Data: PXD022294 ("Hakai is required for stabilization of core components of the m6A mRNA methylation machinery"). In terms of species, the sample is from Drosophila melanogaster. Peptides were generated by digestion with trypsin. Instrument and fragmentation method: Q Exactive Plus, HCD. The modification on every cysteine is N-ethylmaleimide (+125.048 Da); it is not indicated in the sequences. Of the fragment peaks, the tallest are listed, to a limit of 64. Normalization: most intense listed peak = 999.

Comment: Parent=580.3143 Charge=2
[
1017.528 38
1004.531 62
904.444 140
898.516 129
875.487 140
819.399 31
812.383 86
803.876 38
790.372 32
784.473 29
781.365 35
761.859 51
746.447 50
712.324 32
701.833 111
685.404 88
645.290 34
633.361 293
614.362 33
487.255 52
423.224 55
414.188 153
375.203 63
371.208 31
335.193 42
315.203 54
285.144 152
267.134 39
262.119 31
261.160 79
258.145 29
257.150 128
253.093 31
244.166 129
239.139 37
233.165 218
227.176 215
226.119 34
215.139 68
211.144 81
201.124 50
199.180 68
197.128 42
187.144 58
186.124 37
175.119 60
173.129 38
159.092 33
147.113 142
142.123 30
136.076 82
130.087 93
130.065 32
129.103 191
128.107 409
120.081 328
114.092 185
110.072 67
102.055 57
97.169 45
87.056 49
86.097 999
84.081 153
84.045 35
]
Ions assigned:
m/z 147.113: y1
m/z 423.224: y3
m/z 633.361: y5
m/z 746.447: y6
m/z 875.487: y7
m/z 1004.531: y8
m/z 285.144: b2
m/z 414.188: b3
m/z 129.103: y1-H2O
m/z 130.087: y1-NH3
m/z 258.145: y2-H2O
m/z 267.134: b2-H2O
m/z 128.107: a1
m/z 257.150: a2
m/z 211.144: int(IP)
m/z 233.165: int(LF-CO)
m/z 261.160: int(LF)
m/z 487.255: int(PLFE)
m/z 84.045: E-H2O immonium
m/z 84.081: K-NH3 immonium
m/z 86.097: L/I immonium
m/z 102.055: E immonium
m/z 120.081: F immonium
First choice: [Acetyl]-LEEIPLFEK (fairly high, 85%); else something else (very low, 15%)
PTMs: acetylation on the N-terminus | Molecular formula: C55H86N10O17 | Taxon: Drosophila melanogaster | Residues the ladder does not order: P5-L6, F7-E8